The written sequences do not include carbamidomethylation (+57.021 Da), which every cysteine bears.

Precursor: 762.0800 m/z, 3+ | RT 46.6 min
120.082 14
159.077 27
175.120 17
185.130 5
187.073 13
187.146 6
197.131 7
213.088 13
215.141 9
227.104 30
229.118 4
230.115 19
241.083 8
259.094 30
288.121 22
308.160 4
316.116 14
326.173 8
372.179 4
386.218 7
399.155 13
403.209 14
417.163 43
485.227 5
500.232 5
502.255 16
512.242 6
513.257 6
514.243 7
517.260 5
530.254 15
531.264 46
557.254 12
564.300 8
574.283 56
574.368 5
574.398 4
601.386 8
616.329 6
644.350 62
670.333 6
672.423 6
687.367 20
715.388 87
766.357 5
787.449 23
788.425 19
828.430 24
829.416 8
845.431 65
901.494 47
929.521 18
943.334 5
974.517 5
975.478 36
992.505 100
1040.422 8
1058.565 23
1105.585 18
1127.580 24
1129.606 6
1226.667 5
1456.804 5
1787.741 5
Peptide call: LARFIADGGPEVETIALQNNR
P(correct): 99%
Modifications: none
Chemical formula: C99H162N30O32
Calculated mass: 2283.1971 Da
Precursor error: +9.2 ppm
Backbone bonds with an ion: 13 of 20
From protein: SURP and G-patch domain-containing protein 1 (SUGP1, Q8IWZ8)
Protein positions: 270-290
Precursor neutral mass: 2283.218 Da
Peak assignments: {"120.08": "F immonium", "175.12": "y1", "185.13": "b2", "308.16": "internal-PEV-H2O", "326.17": "internal-PEV", "403.21": "y3", "513.26": "y4-H2O", "514.24": "y4-NH3", "531.26": "y4", "564.30": "b11²⁺", "601.39": "b5", "644.35": "y5", "672.42": "b6", "715.39": "y6", "787.45": "b7", "901.49": "b9", "929.52": "y8", "1058.57": "y9", "1127.58": "b11", "1226.67": "b12"}

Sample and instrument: Species sampled: Homo sapiens. Enzyme used for proteolysis: trypsin. For these spectra the fragmentation method was HCD.